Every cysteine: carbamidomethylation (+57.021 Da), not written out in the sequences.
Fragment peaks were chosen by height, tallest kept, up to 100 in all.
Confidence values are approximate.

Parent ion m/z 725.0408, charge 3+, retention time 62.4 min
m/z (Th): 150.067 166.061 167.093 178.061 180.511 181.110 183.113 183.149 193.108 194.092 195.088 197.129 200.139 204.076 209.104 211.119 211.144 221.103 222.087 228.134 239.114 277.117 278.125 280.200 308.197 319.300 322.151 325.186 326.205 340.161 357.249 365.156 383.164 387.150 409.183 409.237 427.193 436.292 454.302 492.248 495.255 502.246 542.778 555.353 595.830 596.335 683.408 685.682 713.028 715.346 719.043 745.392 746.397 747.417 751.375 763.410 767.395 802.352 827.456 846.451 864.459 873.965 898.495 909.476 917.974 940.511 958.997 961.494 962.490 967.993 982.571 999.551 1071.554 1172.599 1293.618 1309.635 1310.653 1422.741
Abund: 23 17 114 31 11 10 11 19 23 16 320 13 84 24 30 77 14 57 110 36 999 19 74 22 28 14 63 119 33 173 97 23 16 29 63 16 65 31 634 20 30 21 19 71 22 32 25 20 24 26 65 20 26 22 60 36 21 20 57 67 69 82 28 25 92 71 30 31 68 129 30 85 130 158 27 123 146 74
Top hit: THTSPVQIHTMQEQTPPIK, almost certain
Modified residues: none
Chemical formula: C94H153N27O30S
Precursor error: +0.4 ppm
Cleavages seen: 12 of 18
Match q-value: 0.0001
Protein: Phenylalanine--tRNA ligase alpha subunit (pheS, P56146)
Organism: Helicobacter pylori
Residues whose order the peaks leave open: T1-H2, P5-Q7, Q12-E13, P17-K19
Annotation:
183.149 → internal-PI-CO
197.129 → internal-PV
200.139 → internal-VQ-CO
211.119 → a2
211.144 → internal-PI
221.103 → b2-H2O
228.134 → internal-VQ
239.114 → b2
308.197 → internal-PPI
322.151 → b3-H2O
325.186 → internal-PVQ
340.161 → b3
357.249 → y3
409.183 → b4-H2O
427.193 → b4
436.292 → y4-H2O
454.302 → y4
542.778 → b10-H2O++
555.353 → y5
683.408 → y6
719.043 → p-H2O+++
751.375 → b7
767.395 → y13-NH3++
846.451 → b8-H2O
864.459 → b8
873.965 → y15++
940.511 → y8
958.997 → y17-H2O++
967.993 → y17++
1071.554 → y9
1172.599 → y10
1422.741 → y12

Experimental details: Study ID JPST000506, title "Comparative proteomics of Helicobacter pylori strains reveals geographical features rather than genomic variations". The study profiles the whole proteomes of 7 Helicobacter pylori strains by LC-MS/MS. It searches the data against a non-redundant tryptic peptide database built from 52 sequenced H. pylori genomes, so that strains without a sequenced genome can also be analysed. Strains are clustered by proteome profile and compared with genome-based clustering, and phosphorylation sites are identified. Recorded for this sample: organism: Helicobacter pylori. Proteins were proteolysed with trypsin.